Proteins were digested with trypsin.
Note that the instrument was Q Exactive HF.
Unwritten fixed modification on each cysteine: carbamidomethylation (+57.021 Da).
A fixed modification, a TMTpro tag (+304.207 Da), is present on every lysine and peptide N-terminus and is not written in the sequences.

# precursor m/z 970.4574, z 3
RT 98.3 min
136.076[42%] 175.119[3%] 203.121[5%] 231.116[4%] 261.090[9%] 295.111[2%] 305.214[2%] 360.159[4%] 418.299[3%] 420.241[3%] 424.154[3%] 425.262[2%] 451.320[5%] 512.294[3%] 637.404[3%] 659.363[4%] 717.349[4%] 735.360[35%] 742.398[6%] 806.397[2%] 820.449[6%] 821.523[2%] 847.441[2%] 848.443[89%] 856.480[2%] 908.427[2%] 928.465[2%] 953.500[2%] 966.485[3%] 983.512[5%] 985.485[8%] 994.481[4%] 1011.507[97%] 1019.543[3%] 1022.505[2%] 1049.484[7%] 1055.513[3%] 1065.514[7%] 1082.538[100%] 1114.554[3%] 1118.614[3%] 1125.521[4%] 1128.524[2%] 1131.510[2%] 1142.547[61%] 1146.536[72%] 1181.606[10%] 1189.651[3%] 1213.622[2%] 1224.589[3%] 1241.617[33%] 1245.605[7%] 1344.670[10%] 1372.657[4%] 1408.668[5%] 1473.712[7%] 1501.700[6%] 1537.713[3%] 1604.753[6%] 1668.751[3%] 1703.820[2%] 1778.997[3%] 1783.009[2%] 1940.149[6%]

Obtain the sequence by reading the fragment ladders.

The precursor ion (m/z 970.4574, charge 3+) has a neutral mass of 2908.350 Da.

In the y series, reading runs from the C-terminus and begins at water plus a proton (19.018):
y1 175.119: +156.101 = R
y3 425.262: +250.143 = possibly H + L/I
y4 512.294: +87.032 = S
y5 659.363: +147.069 = F
y6 806.397: +147.034 = M(+15.99)
y ion 1049.484: +243.087 = possibly D + Q, or E + N, or G + W
y ion 1146.536: +97.052 = P
y ion 1245.605: +99.069 = V
y ion 1408.668: +163.063 = Y
y ion 1537.713: +129.045 = E
y ion 1668.751: +131.038 = M
Delta (MH+ - last y): 1240.61 = a gap of unknown composition

From the N-terminus, the b series, with one proton (1.007) as its origin:
b1 420.241: +419.234 = D with the terminal +304.21
b ion 735.360: +315.119 = possibly E + W
b ion 848.443: +113.083 = L/I
b ion 1011.507: +163.064 = Y
b ion 1142.547: +131.040 = M
b ion 1241.617: +99.070 = V
b ion 1372.657: +131.040 = M
b ion 1501.700: +129.043 = E

Together the steps give D[315.119 Da]LYMVMEYVP[243.087 Da]M(+15.99)FS[250.143 Da]R, with each open stretch written as its mass. L is written for L/I.

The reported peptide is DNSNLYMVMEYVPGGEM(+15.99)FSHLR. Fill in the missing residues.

- NSN: calculated 315.118, observed 315.119
- GGE: calculated 243.086, observed 243.087
- HL: calculated 250.143, observed 250.143
Calculated mass 2908.352 Da; observed 2908.350 Da.

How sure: 99%
Interpreted peaks: y10-CH4SO = 1082.538, b6 = 1011.507, b5 = 848.443, y10 = 1146.536, b7 = 1142.547, immonium Y = 136.076, b4 = 735.360, b8 = 1241.617, y11-CH4SO = 1181.606, a9 = 1344.670, int. ME = 261.090, y9-CH4SO = 985.485, y9 = 1049.484, y11 = 1245.605, a10 = 1473.712, y14-CH4SO = 1604.753, b10 = 1501.700, a5 = 820.449, y6-CH4SO = 742.398, a6 = 983.512, y12 = 1408.668, int. MV-CO = 203.121, int. MV = 231.116, b9 = 1372.657, b6-NH3 = 994.481, b7-NH3 = 1125.521, b4-H2O = 717.349, int. VME = 360.159, y5 = 659.363, int. MEY = 424.154, y1 = 175.119, b8-NH3 = 1224.589, y4 = 512.294, a7 = 1114.554, y13 = 1537.713, y14 = 1668.751, b1 = 420.241, y10-H2O = 1128.524, y8-CH4SO = 928.465, y3 = 425.262, y6 = 806.397, whole tag = 305.214, int. YM = 295.111, y15-CH4SO = 1703.820, a8 = 1213.622